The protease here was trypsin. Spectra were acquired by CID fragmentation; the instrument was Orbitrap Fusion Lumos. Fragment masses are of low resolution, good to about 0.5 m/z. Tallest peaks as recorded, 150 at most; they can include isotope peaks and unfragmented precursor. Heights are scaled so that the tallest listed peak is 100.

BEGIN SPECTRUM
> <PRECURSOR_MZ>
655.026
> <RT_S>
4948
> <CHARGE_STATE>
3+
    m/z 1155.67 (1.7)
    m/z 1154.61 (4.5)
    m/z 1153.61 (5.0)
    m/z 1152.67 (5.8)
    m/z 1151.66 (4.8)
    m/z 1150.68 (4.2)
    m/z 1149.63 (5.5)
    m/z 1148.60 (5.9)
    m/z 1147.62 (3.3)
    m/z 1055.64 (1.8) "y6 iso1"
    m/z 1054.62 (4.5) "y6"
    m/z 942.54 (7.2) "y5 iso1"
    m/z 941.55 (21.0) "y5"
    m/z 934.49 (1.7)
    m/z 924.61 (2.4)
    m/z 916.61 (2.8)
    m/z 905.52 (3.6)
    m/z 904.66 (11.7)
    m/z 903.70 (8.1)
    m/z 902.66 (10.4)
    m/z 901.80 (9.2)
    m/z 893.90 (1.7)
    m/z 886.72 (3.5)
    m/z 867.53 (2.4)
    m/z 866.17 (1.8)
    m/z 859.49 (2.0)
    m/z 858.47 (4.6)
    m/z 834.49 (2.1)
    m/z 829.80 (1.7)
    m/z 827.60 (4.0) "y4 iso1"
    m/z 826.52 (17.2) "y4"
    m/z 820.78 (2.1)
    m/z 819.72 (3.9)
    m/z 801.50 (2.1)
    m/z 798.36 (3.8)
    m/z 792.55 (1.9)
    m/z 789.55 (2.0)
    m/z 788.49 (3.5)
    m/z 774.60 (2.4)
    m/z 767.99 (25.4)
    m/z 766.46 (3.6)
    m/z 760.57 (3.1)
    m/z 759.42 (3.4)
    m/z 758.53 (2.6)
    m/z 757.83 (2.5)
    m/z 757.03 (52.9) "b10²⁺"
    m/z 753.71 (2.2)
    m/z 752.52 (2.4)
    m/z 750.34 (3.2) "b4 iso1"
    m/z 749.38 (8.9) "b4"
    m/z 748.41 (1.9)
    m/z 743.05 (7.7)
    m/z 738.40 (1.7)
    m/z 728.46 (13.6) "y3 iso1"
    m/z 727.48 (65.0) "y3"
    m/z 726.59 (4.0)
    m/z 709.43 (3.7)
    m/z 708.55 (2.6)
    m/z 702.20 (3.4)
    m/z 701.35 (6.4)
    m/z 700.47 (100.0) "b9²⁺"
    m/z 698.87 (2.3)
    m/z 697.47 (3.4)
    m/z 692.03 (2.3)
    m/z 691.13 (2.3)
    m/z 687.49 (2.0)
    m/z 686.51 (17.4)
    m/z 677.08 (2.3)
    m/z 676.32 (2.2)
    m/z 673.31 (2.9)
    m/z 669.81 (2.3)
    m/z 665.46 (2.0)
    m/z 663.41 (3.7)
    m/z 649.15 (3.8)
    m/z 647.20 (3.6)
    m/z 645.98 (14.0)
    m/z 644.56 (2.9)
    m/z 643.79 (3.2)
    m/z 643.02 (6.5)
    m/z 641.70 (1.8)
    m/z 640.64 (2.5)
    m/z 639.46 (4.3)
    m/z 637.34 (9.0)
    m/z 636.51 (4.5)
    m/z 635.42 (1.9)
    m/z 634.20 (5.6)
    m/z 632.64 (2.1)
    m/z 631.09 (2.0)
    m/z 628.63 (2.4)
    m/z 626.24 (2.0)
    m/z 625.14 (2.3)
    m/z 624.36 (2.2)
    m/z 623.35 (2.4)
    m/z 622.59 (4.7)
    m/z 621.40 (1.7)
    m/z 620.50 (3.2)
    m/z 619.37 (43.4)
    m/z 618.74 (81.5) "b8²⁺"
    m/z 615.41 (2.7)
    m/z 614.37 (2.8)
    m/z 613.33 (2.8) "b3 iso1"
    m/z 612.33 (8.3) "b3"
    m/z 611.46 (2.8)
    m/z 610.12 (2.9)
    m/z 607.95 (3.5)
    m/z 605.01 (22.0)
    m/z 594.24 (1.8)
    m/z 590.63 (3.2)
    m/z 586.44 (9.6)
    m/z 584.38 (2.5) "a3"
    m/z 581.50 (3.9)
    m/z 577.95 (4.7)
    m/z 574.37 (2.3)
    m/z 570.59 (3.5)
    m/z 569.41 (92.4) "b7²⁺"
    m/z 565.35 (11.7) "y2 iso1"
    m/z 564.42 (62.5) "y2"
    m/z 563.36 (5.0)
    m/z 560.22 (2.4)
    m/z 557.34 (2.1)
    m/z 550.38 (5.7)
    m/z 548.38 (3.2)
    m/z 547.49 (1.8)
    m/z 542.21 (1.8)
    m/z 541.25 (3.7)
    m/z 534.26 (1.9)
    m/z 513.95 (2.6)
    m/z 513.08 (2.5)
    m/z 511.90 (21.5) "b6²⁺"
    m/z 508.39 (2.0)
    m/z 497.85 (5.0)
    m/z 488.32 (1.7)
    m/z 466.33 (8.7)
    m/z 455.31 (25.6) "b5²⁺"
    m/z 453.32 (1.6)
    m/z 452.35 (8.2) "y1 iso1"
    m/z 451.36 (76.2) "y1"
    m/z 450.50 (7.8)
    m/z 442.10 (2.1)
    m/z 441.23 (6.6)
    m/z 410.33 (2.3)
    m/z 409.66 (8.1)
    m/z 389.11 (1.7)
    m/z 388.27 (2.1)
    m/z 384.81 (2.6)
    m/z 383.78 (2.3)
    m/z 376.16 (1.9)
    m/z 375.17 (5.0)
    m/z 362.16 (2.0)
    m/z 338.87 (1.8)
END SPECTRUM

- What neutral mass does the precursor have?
  A neutral mass of 1962.056 Da follows from (m/z − 1.00728) × 3.

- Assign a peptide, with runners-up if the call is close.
    [+304.2071]-GYSHC[+57.0215]IDVYIK[+304.2071]: high